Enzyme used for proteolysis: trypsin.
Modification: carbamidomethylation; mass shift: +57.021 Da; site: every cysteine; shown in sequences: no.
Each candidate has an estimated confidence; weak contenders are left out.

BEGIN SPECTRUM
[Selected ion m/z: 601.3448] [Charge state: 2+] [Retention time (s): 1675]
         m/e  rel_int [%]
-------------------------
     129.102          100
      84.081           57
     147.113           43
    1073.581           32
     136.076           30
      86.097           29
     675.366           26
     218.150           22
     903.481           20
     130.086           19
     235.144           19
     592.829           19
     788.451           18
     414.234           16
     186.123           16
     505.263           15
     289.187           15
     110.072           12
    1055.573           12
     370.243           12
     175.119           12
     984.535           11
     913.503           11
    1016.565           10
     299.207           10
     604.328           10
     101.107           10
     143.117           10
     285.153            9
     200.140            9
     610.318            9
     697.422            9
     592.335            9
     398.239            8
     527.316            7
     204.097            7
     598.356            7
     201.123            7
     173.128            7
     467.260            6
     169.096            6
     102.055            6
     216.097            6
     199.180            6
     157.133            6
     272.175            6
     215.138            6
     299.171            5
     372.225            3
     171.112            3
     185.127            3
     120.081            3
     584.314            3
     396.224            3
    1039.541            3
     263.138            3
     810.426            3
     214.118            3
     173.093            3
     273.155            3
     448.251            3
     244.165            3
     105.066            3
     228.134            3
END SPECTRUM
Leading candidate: KGIDLAVSEAAK
Chance of being right: 99%
Formula: C52H92N14O18 | Intensity explained: 76% | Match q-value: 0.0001 | Neutral mass: 1200.675 Da | Residues the ladder does not order: S8-E9
Ion assignments:
147.113: y1
218.150: y2
289.187: y3
505.263: y5
604.328: y6
675.366: y7
788.451: y8
903.481: y9
1016.565: y10
1073.581: y11
186.123: b2
299.207: b3
414.234: b4
527.316: b5
598.356: b6
697.422: b7
913.503: b9
984.535: b10
1055.573: b11
129.102: y1-H2O
130.086: y1-NH3
200.140: y2-H2O
201.123: y2-NH3
169.096: b2-NH3
396.224: b4-H2O
448.251: b9-H2O²⁺
101.107: a1
592.335: parent-H2O²⁺
592.829: parent-NH3²⁺
143.117: internal GI-CO
157.133: internal LA-CO
171.112: internal GI
185.127: internal LA
84.081: immonium K-NH3
86.097: immonium L/I
102.055: immonium E